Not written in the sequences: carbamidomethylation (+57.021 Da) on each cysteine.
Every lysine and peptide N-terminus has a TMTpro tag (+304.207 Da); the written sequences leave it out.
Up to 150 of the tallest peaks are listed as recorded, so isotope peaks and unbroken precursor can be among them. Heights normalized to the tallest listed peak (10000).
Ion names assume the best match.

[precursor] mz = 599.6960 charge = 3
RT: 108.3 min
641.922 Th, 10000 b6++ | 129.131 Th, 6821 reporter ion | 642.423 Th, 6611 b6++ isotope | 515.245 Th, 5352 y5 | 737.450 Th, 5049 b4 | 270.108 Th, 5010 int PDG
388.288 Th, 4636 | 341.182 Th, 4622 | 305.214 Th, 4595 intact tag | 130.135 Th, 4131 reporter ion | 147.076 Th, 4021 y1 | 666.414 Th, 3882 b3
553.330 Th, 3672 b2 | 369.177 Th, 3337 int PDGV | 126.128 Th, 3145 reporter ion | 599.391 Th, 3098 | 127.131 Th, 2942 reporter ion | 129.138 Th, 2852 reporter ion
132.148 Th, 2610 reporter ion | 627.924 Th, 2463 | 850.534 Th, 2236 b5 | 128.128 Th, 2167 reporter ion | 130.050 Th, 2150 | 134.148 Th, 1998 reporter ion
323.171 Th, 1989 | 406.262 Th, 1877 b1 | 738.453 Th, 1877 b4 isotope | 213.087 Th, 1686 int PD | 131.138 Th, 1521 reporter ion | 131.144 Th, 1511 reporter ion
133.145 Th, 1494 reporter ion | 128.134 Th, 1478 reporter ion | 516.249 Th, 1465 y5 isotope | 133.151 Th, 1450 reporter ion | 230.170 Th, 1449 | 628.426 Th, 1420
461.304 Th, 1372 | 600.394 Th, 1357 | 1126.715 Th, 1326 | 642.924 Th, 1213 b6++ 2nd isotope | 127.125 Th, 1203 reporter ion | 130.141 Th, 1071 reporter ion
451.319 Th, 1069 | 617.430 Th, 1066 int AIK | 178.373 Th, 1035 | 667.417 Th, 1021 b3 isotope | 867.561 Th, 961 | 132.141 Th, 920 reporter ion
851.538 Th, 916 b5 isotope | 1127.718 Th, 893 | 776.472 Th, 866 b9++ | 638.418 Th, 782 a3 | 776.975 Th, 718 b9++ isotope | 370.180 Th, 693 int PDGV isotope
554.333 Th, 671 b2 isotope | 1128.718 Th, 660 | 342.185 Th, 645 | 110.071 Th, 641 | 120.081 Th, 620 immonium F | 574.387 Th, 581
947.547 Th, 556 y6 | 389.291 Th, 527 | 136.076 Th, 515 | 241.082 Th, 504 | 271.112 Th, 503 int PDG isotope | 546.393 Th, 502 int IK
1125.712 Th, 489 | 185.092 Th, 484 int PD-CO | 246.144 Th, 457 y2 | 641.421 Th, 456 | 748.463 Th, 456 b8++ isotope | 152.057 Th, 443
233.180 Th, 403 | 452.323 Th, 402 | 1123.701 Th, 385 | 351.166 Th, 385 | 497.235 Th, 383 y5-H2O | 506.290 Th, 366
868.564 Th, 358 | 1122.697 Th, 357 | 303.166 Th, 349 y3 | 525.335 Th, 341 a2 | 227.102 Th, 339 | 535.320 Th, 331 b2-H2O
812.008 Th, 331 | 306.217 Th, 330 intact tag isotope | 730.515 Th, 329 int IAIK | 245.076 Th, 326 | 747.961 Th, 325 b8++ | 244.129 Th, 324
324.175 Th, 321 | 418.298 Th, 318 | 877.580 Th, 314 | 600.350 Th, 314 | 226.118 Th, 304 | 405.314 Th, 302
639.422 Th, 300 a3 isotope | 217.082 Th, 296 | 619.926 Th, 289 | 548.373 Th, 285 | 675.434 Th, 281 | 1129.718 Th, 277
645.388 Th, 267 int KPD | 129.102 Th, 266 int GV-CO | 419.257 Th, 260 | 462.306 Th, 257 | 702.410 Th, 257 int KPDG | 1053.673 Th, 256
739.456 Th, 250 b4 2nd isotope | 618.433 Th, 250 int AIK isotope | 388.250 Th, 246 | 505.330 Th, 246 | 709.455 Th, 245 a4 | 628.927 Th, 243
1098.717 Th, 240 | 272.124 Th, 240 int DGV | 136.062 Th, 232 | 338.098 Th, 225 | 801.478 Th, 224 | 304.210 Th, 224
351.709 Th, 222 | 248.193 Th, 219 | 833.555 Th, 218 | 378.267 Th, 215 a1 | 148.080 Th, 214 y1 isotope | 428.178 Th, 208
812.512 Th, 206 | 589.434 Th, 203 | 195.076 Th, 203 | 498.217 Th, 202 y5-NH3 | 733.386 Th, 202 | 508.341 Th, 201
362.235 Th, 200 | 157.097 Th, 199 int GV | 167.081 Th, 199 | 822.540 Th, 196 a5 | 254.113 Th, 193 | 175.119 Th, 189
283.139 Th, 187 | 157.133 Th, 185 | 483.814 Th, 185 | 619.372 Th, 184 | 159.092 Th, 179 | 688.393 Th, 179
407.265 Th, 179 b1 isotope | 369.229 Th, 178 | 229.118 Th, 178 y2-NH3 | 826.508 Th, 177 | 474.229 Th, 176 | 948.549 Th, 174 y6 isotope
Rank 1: TFIAIKPDGVQ [0.99]
Chemical formula: C71[13C]14H139N15[15N]4O22; Intensity explained: 70%; Specificity: one end was not made by the enzyme

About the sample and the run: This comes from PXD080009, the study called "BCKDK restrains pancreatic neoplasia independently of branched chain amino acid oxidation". Origin (species): Mus musculus. Pancreas ground under liquid nitrogen, lysed with SDC, S-trap tryptic digestion, TMTpro 16-plex labelling, Fe-NTA phosphopeptide enrichment, nanoLC Orbitrap Fusion Lumos with FAIMS, DDA hrMS2. Recorded for this sample: material: pancreas tissue; extract: phosphopeptide enrichment (Fe-NTA). For digestion, trypsin was used. MS/MS on Orbitrap Fusion Lumos, fragmentation by HCD.